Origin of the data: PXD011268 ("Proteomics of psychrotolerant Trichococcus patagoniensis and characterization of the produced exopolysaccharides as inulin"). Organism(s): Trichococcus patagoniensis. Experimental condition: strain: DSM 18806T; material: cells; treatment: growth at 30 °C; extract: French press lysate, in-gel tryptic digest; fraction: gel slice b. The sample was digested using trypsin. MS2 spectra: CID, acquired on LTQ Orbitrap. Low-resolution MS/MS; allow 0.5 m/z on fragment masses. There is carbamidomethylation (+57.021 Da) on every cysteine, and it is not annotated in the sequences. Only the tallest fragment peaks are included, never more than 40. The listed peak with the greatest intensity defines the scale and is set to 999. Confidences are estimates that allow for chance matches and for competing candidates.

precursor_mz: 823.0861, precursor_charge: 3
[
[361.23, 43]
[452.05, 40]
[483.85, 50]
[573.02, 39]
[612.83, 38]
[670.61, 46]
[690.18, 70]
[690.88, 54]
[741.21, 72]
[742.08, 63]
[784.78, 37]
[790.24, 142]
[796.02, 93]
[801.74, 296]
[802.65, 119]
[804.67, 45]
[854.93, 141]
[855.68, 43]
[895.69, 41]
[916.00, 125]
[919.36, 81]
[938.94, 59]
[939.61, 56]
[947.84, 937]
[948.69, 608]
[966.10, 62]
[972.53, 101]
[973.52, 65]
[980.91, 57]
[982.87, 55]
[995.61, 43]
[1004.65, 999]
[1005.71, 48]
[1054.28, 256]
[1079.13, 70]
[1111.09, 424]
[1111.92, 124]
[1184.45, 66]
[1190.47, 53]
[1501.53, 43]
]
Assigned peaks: 483.85 (y7++); 804.67 (y13++); 854.93 (y14++); 919.36 (y15++); 947.84 (y16++); 1004.65 (y17++); 1054.28 (y18++); 1111.09 (y19++); 790.24 (y20+++); 361.23 (b3+); 938.94 (y16-H2O++)
Best hit: VFNVLGETIDLKGDM(+15.99)PEDFRR, confident
Formula: C108H171N29O35S
Monoisotopic mass: 2466.2213 Da
Mass error: +6.1 ppm
Matched intensity: 55%
Bonds covered: 9 of 20
Source protein: ATP synthase subunit beta (atpD, A0A2T5IN88)
Protein positions: 97-117
Observed mass: 2466.236 Da
Order taken from the database: I9-D14, M15-R21